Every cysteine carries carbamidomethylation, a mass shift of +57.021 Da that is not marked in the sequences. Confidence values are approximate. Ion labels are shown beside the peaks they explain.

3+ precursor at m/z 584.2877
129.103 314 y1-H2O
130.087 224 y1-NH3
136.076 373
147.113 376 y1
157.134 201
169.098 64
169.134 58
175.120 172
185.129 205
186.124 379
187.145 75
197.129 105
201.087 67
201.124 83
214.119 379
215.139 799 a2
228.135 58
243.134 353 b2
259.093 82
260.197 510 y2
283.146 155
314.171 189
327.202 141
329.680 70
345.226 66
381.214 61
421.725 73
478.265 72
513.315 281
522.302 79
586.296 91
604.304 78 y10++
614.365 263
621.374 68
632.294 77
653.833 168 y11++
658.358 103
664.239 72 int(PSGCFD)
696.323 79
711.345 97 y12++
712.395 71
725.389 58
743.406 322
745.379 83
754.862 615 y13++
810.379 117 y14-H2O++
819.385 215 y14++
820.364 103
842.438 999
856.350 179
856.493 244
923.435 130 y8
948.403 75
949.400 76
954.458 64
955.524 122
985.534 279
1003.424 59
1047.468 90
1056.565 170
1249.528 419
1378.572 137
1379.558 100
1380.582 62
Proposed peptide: LESDVQRPSGCFDLK
ID confidence: very high, 99%
Modified residues: only the fixed ones
Molecular formula: C74H119N21O26S
Precursor mass error: +3.2 ppm
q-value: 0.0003
Stretches of unproven order: Q6-R7, P8-D13

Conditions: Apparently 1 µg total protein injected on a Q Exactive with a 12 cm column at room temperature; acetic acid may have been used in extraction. Peptides were produced with trypsin as the protease. Fragmentation | HCD.